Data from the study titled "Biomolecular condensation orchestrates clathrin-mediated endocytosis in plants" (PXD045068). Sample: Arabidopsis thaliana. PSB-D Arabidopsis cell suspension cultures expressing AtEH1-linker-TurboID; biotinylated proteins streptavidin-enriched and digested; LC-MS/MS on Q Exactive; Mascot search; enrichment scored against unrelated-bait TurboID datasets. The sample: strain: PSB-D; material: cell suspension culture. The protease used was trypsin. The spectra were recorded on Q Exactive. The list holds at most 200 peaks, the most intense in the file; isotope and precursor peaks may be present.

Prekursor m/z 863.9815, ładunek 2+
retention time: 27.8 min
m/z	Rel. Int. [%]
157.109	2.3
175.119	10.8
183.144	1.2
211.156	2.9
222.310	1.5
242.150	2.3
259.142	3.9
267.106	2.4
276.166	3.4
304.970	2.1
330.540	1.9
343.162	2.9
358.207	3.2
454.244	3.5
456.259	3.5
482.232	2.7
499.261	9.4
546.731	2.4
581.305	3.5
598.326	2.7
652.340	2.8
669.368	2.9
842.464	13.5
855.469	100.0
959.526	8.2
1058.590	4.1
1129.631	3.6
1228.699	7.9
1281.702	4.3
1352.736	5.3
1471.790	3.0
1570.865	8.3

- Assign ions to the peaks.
  y1 +R at 175.119; y2 +T at 276.166; y11 at 959.526; y12 +V at 1058.590; y13 +A at 1129.631; y14 +V at 1228.699; y16 +NE at 1471.790; y17 +V at 1570.865; b4 at 499.261; b5 +V at 598.326; b6 +A at 669.368; b14 at 1281.702; b15 +A at 1352.736; y1-18 at 157.109; y2-17 at 259.142; y3-17 at 358.207; b4-17 at 482.232; b5-17 at 581.305; b6-17 at 652.340; parent-17^2 at 855.469; internal VNE at 343.162

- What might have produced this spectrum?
  RVNEVAVGGGGVSVAVTR
ID confidence: 99%

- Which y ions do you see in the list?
  y1, y2, y11, y12, y13, y14, y16 and y17.

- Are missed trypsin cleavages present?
  Yes, 1: after R1.